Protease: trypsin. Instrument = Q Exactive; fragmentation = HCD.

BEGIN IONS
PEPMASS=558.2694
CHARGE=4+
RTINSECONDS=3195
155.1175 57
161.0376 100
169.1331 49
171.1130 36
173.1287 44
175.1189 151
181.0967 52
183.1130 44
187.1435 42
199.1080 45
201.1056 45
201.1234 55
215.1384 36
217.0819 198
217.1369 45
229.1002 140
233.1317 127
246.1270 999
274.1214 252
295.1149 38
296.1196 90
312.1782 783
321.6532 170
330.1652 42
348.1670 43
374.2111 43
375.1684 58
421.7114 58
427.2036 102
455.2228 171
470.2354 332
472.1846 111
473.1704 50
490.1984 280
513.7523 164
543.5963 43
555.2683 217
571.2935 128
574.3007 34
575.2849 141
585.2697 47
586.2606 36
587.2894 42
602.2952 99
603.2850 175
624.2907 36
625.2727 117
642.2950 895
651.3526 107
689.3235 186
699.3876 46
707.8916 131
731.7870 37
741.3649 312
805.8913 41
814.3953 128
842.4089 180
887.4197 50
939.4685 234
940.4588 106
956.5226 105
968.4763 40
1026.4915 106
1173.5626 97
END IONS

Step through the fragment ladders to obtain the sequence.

Precursor m/z = 558.2694, charge = 4+, neutral mass = 2229.048 Da.

Reading the y ions from the C-terminus, with water plus a proton (19.018) as the start:
y1 175.1189: +156.1011 = R
y2 312.1782: +137.0593 = H
y3 427.2036: +115.0254 = D
y4 555.2683: +128.0647 = Q
y5 642.2950: +87.0267 = S
y6 741.3649: +99.0699 = V
y7 842.4089: +101.0440 = T
y8 939.4685: +97.0596 = P
y9 1026.4915: +87.0230 = S
y10 1173.5626: +147.0711 = F
Last y -> MH+ (whole peptide): 1056.49 = unidentified residues

b series, reading in from the N-terminus, initial value a proton (1.007):
b2 274.1214: +273.1141 = tentatively C(+57.02) + L/I, or S + W, order unknown
b3 375.1684: +101.0470 = T
b4 490.1984: +115.0300 = D
b5 603.2850: +113.0866 = L/I

Across the two ladders, b 603.2850 to the complement of y 1173.5626: 454.22 = unidentified residues

These singly charged ions give only part of the sequence: <gap 273.1141>TDL<gap 454.22>FSPTVSQDHR. Read L as L or I.

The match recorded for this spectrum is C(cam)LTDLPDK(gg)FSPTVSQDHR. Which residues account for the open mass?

C(cam)L accounts for the 273.1141 gap (calc. 273.115).
PDK(gg) accounts for the 454.22 gap (calc. 454.218).
The whole peptide comes to 2229.048 Da, against 2229.048 measured.

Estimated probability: 0.99
Annotation:
mz,ion
246.1270,a2
642.2950,y5
312.1782,y2
470.2354,y8(2+)
741.3649,y6
490.1984,b4
274.1214,b2
939.4685,y8
555.2683,y4
217.0819,int. TD
689.3235,int. PDK(gg)FS
842.4089,y7
603.2850,b5
455.2228,int. PDK(gg)
321.6532,y5(2+)
513.7523,y9(2+)
175.1189,y1
575.2849,a5
814.3953,y13(2+)
625.2727,y5-NH3
472.1846,b4-H2O
1026.4915,y9
427.2036,y3
602.2952,int. PDK(gg)F
1173.5626,y10
375.1684,b3
421.7114,y7(2+)
201.1234,int. TV
181.0967,int. PT-H2O
585.2697,b5-H2O
199.1080,int. PT
183.1130,int. TV-H2O
173.1287,int. TV-CO
587.2894,y10(2+)
330.1652,int. LTD
187.1435,int. LT-CO
805.8913,y13-NH3(2+)
624.2907,y5-H2O
215.1384,int. LT
171.1130,int. PT-CO
574.3007,int. K(gg)FSP